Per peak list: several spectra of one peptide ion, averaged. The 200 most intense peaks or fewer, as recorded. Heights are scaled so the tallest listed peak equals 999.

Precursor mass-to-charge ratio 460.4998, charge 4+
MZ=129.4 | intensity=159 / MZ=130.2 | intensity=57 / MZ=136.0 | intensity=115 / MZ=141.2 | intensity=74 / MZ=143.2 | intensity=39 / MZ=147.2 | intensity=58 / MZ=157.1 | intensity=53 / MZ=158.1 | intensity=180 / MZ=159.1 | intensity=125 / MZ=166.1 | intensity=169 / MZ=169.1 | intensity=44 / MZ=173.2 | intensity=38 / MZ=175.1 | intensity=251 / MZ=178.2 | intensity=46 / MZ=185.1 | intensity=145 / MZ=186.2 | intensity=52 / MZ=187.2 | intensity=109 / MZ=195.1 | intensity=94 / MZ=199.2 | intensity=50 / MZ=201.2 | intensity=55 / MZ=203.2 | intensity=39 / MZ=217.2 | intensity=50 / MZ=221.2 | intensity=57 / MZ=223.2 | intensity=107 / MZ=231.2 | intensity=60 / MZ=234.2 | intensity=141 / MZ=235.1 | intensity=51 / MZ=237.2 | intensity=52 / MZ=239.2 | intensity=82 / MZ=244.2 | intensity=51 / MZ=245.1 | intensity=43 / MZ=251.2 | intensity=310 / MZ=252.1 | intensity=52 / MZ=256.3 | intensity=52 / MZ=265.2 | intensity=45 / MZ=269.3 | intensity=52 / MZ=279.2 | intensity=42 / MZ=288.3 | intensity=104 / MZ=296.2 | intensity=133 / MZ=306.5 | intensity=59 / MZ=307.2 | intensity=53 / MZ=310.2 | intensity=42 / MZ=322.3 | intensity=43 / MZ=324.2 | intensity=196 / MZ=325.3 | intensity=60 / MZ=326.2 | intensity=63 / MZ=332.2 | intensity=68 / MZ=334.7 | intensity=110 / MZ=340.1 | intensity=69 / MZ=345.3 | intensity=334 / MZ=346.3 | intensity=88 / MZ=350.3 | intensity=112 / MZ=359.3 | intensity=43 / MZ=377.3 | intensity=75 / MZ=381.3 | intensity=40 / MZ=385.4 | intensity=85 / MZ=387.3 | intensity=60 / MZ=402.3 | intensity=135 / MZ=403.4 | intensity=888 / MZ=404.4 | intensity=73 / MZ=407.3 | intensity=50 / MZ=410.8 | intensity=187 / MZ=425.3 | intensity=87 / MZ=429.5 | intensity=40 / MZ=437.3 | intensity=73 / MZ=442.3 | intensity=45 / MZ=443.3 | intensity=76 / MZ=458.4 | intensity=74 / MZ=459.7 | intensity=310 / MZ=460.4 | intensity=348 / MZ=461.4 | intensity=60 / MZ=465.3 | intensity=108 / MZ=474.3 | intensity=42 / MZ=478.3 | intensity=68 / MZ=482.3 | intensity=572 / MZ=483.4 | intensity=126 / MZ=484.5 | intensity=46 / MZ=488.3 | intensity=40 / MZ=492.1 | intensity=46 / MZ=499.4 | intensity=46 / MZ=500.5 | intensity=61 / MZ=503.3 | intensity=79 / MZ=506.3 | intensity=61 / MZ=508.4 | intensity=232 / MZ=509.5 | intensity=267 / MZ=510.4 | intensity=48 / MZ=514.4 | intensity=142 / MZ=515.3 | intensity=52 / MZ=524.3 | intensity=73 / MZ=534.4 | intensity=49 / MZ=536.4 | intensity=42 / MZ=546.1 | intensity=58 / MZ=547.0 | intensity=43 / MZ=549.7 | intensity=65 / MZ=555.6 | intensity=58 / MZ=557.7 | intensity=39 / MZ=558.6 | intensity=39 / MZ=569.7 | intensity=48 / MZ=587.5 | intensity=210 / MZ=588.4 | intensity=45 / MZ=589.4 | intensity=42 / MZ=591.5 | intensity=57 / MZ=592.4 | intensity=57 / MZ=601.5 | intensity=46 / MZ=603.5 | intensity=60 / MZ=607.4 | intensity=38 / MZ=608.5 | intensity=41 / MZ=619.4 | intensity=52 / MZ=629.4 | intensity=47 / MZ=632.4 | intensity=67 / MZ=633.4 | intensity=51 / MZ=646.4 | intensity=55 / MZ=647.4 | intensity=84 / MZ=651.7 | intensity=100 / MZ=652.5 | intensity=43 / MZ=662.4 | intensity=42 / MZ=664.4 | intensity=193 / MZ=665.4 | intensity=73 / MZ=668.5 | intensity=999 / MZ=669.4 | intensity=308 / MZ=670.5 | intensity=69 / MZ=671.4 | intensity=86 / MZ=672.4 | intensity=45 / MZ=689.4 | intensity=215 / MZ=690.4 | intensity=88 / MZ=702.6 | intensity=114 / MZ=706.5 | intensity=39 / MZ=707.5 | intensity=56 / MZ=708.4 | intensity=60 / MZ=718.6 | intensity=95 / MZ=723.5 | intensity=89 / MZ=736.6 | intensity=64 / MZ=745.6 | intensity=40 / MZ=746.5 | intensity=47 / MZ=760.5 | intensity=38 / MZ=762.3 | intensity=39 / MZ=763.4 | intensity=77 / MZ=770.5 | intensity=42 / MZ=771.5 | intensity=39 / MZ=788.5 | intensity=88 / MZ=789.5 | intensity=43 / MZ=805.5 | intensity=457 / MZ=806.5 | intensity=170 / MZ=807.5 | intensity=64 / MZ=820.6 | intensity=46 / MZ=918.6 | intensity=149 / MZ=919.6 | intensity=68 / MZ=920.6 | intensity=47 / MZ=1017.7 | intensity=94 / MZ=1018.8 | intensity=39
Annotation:
mz,ion
175.1,y_1
288.3,y_2
345.3,y_3
482.3,y_4
668.5,y_5
334.7,y_5^2
805.5,y_6
918.6,y_7
1017.7,y_8
587.5,y_10^2
702.6,y_12^2
723.5,b_7
788.5,y_6-NH3
158.1,a_2 or y_1-NH3
403.4,y_6^2 or b_8-NH3^2
483.4,y_4 isotope
669.4,y_5 isotope
789.5,y_6-NH3 isotope
806.5,y_6 isotope
919.6,y_7 isotope
1018.8,y_8 isotope
Potential peptides:
#1 NALHTEGVVIHWHGIR (very strong, 99%)
Monoisotopic mass: 1837.9700 Da | Stretches of unproven order: N1-H4, T5-E6

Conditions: Biological source: Zea mays. Precursor fragmentation: HCD. Low-resolution MS/MS; allow 0.5 m/z on fragment masses.